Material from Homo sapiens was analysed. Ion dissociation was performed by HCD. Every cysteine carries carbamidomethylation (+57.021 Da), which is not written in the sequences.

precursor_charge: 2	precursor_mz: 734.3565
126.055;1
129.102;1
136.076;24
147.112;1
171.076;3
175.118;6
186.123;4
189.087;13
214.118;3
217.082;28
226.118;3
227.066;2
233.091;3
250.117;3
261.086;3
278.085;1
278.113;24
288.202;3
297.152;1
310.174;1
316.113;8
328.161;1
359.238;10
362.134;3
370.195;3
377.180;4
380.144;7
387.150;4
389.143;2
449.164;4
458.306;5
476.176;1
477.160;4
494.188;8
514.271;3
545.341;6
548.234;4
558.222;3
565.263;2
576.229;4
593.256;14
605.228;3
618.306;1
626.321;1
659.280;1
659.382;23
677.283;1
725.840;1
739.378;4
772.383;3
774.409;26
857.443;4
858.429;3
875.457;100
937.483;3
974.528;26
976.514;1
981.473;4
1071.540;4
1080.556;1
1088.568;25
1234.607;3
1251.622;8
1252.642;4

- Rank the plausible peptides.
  {"SEYNVTN(deam)NSVALR": 0.95}

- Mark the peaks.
  - y1 +R, 175.12
- y2 +L, 288.20
- y3 +A, 359.24
- y4 +V, 458.31
- y5 +S, 545.34
- y6 +N, 659.38
- y7 +N(deam), 774.41
- y8 +T, 875.46
- y9 +V, 974.53
- y10 +N, 1088.57
- y11 +Y, 1251.62
- y11++, 626.32
- b2 +SE, 217.08
- b3 +Y, 380.14
- b4 +N, 494.19
- b5 +V, 593.26
- y8-H2O, 857.44
- y8-NH3, 858.43
- y10-NH3, 1071.54
- y11-NH3, 1234.61
- b3-H2O, 362.13
- b4-H2O, 476.18
- b4-NH3, 477.16
- b5-NH3, 576.23
- b6-NH3, 677.28
- a2, 189.09
- a5, 565.26
- precursor-NH3++, 725.84
- internal NV-CO, 186.12
- internal NV, 214.12
- internal YN-CO, 250.12
- internal YN, 278.11
- internal YNV, 377.18
- immonium Y, 136.08

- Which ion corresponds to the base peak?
  The ion y8 accounts for m/z 875.457: the last 8 residues (TNNSVALR), charge 1+.

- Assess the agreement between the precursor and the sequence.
  Theory gives m/z 734.3573; the error is then -1.2 ppm.

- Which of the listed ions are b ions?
  b2, b3, b4 and b5.

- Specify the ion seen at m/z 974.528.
  The signal at m/z 974.528 is annotated y9: the last 9 residues (VTNNSVALR), charge 1+.